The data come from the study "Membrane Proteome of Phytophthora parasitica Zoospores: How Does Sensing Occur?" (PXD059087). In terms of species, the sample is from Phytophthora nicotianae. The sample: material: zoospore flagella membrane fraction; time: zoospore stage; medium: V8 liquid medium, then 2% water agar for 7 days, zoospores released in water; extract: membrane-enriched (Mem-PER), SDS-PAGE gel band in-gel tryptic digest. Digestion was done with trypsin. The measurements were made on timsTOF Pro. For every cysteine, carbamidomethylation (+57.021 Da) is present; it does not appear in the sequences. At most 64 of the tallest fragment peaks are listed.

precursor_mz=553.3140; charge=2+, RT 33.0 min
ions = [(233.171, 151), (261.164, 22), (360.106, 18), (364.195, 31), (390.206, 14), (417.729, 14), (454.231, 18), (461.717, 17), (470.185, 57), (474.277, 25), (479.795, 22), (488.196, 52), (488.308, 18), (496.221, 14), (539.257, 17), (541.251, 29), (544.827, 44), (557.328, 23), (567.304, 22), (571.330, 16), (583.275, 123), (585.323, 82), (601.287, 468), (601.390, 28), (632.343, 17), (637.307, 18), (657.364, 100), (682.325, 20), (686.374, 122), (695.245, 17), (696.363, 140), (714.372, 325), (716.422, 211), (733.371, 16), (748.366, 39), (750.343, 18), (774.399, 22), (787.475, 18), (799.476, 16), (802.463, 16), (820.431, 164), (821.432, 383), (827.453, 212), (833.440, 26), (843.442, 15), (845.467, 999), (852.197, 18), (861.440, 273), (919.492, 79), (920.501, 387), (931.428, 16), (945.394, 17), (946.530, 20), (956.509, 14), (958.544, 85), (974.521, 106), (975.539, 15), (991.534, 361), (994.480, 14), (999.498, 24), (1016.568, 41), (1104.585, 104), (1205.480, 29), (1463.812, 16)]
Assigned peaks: [(601.39, "y5"), (716.42, "y6 +D"), (845.47, "y7 +E"), (958.54, "y8 +I"), (261.16, "b2 +FI"), (390.21, "b3 +E"), (748.37, "b6 +DDK"), (861.44, "b7 +I"), (974.52, "b8 +L"), (827.45, "y7-H2O"), (843.44, "b7-H2O"), (956.51, "b8-H2O"), (833.44, "a7"), (946.53, "a8"), (360.11, "internal EDD")]
Hits:
#1 FIEDDKILL, 99%
Chemical formula: C52H84N10O16 | Error: +6.1 ppm | Explained intensity: 36% | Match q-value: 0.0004 | Order not shown by the fragments: D5-K6